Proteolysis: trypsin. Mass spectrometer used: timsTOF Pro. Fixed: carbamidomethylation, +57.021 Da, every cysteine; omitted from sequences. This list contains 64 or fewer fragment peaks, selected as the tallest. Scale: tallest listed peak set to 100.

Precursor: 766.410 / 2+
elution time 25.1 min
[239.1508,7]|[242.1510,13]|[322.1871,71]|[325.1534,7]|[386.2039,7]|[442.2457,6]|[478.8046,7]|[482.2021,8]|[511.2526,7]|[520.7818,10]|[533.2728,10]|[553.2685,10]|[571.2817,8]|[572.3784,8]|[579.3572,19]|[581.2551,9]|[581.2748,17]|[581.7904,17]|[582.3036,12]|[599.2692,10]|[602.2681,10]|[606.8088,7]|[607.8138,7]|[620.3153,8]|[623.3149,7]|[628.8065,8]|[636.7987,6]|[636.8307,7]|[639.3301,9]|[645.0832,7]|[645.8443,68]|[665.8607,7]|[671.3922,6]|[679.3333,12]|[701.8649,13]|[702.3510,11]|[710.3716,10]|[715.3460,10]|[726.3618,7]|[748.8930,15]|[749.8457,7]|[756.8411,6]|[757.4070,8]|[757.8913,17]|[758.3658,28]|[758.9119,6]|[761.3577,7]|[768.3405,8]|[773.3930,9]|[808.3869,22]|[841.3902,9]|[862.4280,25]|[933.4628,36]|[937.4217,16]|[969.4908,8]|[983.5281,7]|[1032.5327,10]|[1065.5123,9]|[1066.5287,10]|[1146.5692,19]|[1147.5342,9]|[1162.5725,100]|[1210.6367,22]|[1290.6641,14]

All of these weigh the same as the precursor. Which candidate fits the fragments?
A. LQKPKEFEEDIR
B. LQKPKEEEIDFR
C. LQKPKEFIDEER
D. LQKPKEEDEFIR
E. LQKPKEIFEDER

LQKPKEEEIDFR, listed as B. b and y ions with a match: 9 for A, 12 for B, 9 for C, 10 for D and 9 for E.

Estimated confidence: 99%
Fragment assignments:
b2: 242.1510
y2: 322.1871
y8 2+: 533.2728
y9 2+: 581.7904
y10-H2O 2+: 636.8307
y10 2+: 645.8443
y5: 679.3333
int(PKEEEI): 726.3618
precursor-H2O 2+: 757.4070
precursor-NH3 2+: 757.8913
y6: 808.3869
y7: 937.4217
y8: 1065.5123
y9: 1162.5725
b10: 1210.6367
y10: 1290.6641